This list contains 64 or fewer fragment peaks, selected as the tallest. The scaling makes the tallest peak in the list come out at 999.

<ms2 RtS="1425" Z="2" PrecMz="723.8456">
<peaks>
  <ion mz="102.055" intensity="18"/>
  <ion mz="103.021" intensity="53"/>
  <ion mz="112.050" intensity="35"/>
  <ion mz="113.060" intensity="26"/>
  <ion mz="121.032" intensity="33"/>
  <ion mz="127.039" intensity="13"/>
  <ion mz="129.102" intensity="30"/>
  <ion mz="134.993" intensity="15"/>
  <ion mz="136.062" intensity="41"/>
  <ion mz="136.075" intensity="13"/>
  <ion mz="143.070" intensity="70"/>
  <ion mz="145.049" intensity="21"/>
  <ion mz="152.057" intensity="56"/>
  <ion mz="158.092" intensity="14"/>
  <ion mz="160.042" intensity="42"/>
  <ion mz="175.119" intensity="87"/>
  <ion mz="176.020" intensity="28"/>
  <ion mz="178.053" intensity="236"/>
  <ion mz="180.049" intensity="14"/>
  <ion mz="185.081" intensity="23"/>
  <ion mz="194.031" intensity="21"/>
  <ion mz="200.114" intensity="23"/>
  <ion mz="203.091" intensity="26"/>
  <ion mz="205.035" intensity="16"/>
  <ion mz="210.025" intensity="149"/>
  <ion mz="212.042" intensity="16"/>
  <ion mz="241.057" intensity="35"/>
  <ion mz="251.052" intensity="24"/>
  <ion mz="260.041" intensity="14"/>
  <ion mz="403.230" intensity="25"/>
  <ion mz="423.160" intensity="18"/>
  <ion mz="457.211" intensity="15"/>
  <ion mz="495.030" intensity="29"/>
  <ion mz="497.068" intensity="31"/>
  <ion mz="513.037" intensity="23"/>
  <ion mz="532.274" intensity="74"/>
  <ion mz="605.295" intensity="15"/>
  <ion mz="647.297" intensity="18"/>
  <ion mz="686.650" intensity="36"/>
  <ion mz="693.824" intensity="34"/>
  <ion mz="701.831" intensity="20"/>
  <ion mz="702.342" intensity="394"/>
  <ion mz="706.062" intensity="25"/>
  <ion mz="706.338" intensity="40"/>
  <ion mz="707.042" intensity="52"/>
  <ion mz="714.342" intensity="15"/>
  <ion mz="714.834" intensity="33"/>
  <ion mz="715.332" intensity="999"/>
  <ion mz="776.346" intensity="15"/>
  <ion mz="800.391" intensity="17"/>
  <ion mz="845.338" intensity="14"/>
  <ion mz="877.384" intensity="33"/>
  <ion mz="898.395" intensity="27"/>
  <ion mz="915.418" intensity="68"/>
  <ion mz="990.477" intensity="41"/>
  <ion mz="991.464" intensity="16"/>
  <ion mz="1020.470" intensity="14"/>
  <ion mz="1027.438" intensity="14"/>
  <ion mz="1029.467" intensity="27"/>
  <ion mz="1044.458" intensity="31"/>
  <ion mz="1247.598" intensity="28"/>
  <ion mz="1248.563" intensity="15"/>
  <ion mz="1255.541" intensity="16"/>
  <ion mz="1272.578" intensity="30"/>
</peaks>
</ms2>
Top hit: [+43.0058]-RAGELTEDEVER (0.85); none of these (0.15)
Formula: C57H95N19O25; Mass error: +1.4 ppm; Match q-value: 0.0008; Species: Homo sapiens; Precursor neutral mass: 1445.677 Da
Assignments: 102.055 [E immonium] | 158.092 [y1-NH3] | 175.119 [y1] | 200.114 [b1] | 403.230 [y3] | 457.211 [b4] | 532.274 [y4] | 647.297 [y5] | 714.834 [prec-H2O²⁺] | 715.332 [prec-NH3²⁺] | 776.346 [y6] | 800.391 [b7] | 877.384 [y7] | 898.395 [b8-NH3] | 915.418 [b8] | 990.477 [y8] | 1027.438 [b9-NH3] | 1044.458 [b9] | 1247.598 [y11] | 1255.541 [b11-NH3] | 1272.578 [b11]

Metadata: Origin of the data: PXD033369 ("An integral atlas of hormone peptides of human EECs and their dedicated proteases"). The sample derives from Homo sapiens. Recorded for this sample: genotype: CPE knockout. Enzymatic digestion was performed using trypsin. Run on Orbitrap Exploris 480.